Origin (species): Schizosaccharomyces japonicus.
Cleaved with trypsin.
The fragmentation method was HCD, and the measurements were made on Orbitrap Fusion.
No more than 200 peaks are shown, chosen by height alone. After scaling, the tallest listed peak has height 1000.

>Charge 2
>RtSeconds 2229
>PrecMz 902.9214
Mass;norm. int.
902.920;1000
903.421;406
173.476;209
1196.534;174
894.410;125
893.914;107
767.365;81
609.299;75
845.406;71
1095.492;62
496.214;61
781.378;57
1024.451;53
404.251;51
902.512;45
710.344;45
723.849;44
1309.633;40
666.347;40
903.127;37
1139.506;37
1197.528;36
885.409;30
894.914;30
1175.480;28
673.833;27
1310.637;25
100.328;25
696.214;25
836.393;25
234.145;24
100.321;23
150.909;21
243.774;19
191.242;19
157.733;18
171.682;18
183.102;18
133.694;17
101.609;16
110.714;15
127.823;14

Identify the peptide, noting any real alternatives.
* N[+0.9840]GVSHLTAQDDFDGISK, probability 99%

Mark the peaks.
y2 at 234.145; y4 at 404.251; y6 at 666.347; y10 at 1095.492; y11 at 1196.534; y12 at 1309.633; y13 2+ at 723.849; y14 2+ at 767.365; y16 2+ at 845.406; b5 at 496.214; b6 at 609.299; b7 at 710.344; b8 at 781.378; b10 at 1024.451; b11 at 1139.506; y16-H2O 2+ at 836.393; parent-H2O 2+ at 893.914; parent 2+ at 902.920; parent-H2O 2+ isotope at 894.410; parent-H2O 2+ 2nd isotope at 894.914; parent 2+ isotope at 903.421; y11 isotope at 1197.528; y12 isotope at 1310.637

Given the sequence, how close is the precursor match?
m/z calculated: 902.9210. Resulting error: +0.4 ppm.

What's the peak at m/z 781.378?
The identity of the m/z 781.378 peak is b8: the first 8 residues (NGVSHLTA), charge 1+.

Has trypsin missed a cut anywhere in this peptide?
It has none.

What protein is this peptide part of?
Acetyl-CoA/biotin carboxylase (cut6, B6K3W9), residues 1837 to 1853.